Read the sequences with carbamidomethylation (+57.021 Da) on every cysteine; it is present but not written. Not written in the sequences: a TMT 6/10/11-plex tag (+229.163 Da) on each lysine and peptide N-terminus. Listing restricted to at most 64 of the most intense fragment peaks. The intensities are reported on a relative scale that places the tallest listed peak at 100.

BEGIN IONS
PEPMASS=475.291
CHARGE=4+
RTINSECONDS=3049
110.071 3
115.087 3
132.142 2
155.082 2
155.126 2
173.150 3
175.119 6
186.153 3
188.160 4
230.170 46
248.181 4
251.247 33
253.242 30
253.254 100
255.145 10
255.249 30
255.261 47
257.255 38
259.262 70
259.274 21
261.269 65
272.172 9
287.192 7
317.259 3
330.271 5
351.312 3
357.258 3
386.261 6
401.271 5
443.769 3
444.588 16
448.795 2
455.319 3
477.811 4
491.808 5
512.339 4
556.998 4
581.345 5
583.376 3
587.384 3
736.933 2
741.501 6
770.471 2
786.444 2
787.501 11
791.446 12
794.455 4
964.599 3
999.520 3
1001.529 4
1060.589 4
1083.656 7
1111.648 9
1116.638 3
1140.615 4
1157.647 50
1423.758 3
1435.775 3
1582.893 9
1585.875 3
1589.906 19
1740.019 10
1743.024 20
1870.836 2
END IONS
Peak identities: y1 175.119, whole tag 230.170, y2-17 255.145, y2 272.172, b1 287.192, b6^2 491.808, b3 741.501, y5-17 770.471, y5 787.501, b6-18 964.599, y8 1060.589, a7 1083.656, b7 1111.648, y9-17 1140.615, y9 1157.647
Possible sequences:
#1 GPKPGSEASKPR, very strong
Modifications: only the fixed ones; Calculated mass: 1897.1354 Da; Intensity explained: 22%; Bond coverage: 7 of 11; Protein match: Major vault protein (MGAL_10B032723, A0A8B6C603)

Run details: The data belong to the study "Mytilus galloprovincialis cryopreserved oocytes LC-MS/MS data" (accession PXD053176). The specimen is from Mytilus galloprovincialis. Recorded for this sample: material: oocytes; multiplexed conditions: seawater control, DMSO 1.5 M, ethylene glycol 1.5 M, each cryoprotectant with flash freezing or monitored slow freezing; fraction: 7. The proteins had been digested by trypsin. Analysis was carried out on LTQ Orbitrap Elite.